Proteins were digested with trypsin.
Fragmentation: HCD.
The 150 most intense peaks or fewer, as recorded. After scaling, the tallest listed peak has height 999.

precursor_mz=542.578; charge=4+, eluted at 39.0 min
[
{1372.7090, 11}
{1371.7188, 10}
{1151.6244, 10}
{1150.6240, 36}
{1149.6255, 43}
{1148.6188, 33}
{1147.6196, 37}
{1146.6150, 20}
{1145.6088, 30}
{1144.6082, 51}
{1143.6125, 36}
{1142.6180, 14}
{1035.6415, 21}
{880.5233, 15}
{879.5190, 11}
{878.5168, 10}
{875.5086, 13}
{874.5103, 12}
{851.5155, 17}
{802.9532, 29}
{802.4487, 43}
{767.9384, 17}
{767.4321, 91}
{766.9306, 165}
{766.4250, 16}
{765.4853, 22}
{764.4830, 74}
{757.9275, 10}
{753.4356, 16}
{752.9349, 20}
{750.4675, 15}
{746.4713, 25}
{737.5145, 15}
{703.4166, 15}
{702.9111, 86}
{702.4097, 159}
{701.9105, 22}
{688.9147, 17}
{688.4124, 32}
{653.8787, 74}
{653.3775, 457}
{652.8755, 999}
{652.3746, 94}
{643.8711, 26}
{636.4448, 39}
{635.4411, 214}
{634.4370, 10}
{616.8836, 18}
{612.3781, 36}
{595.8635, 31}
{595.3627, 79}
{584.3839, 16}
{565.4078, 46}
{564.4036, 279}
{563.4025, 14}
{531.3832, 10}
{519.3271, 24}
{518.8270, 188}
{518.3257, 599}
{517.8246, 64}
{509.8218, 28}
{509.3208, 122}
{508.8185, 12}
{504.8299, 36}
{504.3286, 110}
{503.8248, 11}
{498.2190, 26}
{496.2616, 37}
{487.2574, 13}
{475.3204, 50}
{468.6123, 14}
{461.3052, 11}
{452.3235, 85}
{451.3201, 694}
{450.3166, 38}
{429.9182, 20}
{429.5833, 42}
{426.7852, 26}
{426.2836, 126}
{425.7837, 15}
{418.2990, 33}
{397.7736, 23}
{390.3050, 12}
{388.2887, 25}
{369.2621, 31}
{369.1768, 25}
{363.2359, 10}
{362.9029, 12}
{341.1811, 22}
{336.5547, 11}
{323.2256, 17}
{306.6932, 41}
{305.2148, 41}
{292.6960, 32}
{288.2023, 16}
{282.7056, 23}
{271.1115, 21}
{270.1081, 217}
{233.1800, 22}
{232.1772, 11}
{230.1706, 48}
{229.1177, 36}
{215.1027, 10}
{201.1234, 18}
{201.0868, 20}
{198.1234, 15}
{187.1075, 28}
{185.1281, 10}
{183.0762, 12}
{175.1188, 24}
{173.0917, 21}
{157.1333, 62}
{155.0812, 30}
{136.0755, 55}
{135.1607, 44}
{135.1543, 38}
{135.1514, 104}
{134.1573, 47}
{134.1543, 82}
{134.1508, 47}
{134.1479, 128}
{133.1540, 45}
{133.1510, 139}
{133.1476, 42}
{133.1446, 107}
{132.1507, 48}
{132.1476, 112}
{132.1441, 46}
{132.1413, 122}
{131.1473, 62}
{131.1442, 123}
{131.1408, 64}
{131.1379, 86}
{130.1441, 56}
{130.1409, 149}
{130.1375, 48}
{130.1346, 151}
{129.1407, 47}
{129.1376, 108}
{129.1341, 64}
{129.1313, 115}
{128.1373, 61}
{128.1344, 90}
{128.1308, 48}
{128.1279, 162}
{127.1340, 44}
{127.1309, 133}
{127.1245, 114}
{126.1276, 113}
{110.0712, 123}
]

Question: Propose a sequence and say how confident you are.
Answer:
* (+304.21)-K(+304.21)GGPSPGDVEAIK(+304.21) [very high, 99%]

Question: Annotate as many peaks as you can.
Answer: 126.1276 [reporter ion] | 127.1245 [reporter ion] | 127.1309 [reporter ion] | 127.1340 [reporter ion] | 128.1279 [reporter ion] | 128.1308 [reporter ion] | 128.1344 [reporter ion] | 128.1373 [reporter ion] | 129.1313 [reporter ion] | 129.1341 [reporter ion] | 129.1376 [reporter ion] | 129.1407 [reporter ion] | 130.1346 [reporter ion] | 130.1375 [reporter ion] | 130.1409 [reporter ion] | 130.1441 [reporter ion] | 131.1379 [reporter ion] | 131.1408 [reporter ion] | 131.1442 [reporter ion] | 131.1473 [reporter ion] | 132.1413 [reporter ion] | 132.1441 [reporter ion] | 132.1476 [reporter ion] | 132.1507 [reporter ion] | 133.1446 [reporter ion] | 133.1476 [reporter ion] | 133.1510 [reporter ion] | 133.1540 [reporter ion] | 134.1479 [reporter ion] | 134.1508 [reporter ion] | 134.1543 [reporter ion] | 134.1573 [reporter ion] | 135.1514 [reporter ion] | 135.1543 [reporter ion] | 135.1607 [reporter ion] | 155.0812 [int. GP] | 157.1333 [int. AI-CO] | 173.0917 [int. EA-CO] | 183.0762 [int. EA-H2O] | 185.1281 [int. AI] | 187.1075 [int. DV-CO] | 201.0868 [int. EA] | 201.1234 [int. VE-CO] | 215.1027 [int. DV] | 229.1177 [int. VE] | 270.1081 [int. PGD] | 271.1115 [int. PGD isotope] | 282.7056 [y_2^2+] | 305.2148 [intact tag] | 369.1768 [int. PGDV] | 369.2621 [b_1^2+] | 397.7736 [b_2^2+] | 426.2836 [b_3^2+] | 426.7852 [b_3^2+ isotope] | 451.3201 [y_1] | 452.3235 [y_1 isotope] | 498.2190 [int. PGDVE] | 509.3208 [b_5-H2O^2+] | 509.8218 [b_5-H2O^2+ isotope] | 518.3257 [b_5^2+] | 518.8270 [b_5^2+ isotope] | 519.3271 [b_5^2+ 2nd isotope] | 564.4036 [y_2] | 565.4078 [y_2 isotope] | 595.3627 [b_7^2+] | 595.8635 [b_7^2+ isotope] | 635.4411 [y_3] | 636.4448 [y_3 isotope] | 643.8711 [b_8-H2O^2+] | 652.8755 [b_8^2+] | 653.3775 [b_8^2+ isotope] | 653.8787 [b_8^2+ 2nd isotope] | 702.4097 [b_9^2+] | 702.9111 [b_9^2+ isotope] | 703.4166 [b_9^2+ 2nd isotope] | 737.5145 [b_1] | 746.4713 [y_4-H2O] | 757.9275 [b_10-H2O^2+] | 764.4830 [y_4] | 765.4853 [y_4 isotope] | 766.9306 [b_10^2+] | 767.4321 [b_10^2+ isotope] | 767.9384 [b_10^2+ 2nd isotope] | 802.4487 [b_11^2+] | 802.9532 [b_11^2+ isotope] | 1035.6415 [b_5]

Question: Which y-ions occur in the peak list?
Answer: y1, y2, y3 and y4.